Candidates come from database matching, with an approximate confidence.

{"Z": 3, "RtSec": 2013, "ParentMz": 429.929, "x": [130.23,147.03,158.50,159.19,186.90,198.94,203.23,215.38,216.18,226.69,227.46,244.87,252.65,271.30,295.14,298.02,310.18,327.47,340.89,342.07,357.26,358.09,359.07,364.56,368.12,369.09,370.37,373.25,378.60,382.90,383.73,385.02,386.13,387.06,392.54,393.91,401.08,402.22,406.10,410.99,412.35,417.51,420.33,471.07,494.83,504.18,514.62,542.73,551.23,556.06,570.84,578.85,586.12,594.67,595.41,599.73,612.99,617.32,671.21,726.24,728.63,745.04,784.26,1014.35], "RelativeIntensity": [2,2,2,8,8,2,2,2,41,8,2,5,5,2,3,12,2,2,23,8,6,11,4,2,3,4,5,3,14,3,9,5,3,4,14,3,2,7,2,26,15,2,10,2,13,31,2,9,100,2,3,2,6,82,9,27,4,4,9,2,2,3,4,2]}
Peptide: VSIDKQLPFIK (99%)
Calculated mass: 1286.7598 Da | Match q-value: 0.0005 | Protein: CvpA family protein (C8U37_10541, A0A2T5IMU3) | Taxon: Trichococcus patagoniensis | Neutral mass: 1286.765 Da
Matched peaks:
y1 147.03
y4 504.18
y5 617.32
y6++ 373.25
y8++ 494.83
y9++ 551.23
y10++ 594.67
b2 186.90
b6 671.21
b7 784.26
b7++ 392.54
b7-H2O++ 383.73
y9-NH3++ or y9-H2O++ 542.73

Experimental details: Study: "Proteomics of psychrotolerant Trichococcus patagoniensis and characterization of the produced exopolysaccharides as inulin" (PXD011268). The biological source of the sample is Trichococcus patagoniensis. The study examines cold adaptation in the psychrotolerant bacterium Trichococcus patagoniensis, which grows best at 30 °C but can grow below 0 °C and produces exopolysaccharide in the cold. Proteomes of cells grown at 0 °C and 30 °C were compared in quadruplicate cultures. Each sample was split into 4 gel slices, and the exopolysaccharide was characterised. Proteins were proteolysed with trypsin. Which instrument and fragmentation? LTQ Orbitrap and CID. The fragment scans are low resolution (about ±0.5 m/z).